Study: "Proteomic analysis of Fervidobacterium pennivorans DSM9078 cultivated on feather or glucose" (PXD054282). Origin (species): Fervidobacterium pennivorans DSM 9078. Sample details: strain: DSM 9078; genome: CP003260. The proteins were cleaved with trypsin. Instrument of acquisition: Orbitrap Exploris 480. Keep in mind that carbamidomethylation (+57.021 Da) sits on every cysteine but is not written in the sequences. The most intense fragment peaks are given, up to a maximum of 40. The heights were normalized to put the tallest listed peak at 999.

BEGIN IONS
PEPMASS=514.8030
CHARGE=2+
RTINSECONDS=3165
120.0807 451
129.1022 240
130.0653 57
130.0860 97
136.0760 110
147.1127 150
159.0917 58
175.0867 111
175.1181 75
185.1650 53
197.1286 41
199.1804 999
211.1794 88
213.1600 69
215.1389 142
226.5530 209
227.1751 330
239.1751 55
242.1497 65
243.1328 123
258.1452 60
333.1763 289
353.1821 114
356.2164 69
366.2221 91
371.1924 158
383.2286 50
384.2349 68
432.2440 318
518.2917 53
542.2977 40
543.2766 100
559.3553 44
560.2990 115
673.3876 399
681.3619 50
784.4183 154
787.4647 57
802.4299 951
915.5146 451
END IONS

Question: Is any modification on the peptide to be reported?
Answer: No, none to report.

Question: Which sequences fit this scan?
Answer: ILELQVGEK (prob. 0.99)

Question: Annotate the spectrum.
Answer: 129.1022 y1-H2O | 130.0860 y1-NH3 | 147.1127 y1 | 199.1804 a2 | 215.1389 LE-CO internal | 227.1751 b2 | 242.1497 LQ internal | 243.1328 LE internal | 258.1452 y2-H2O | 333.1763 y3 | 353.1821 ELQ-H2O internal | 356.2164 b3 | 371.1924 ELQ internal | 432.2440 y4 | 542.2977 y5-H2O | 543.2766 y5-NH3 | 560.2990 y5 | 673.3876 y6 | 784.4183 y7-H2O | 802.4299 y7 | 915.5146 y8

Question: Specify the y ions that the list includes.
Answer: y1, y3, y4, y5, y6, y7 and y8.

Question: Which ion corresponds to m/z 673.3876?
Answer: m/z 673.3876 represents y6, namely the last 6 residues (LQVGEK), charge 1+.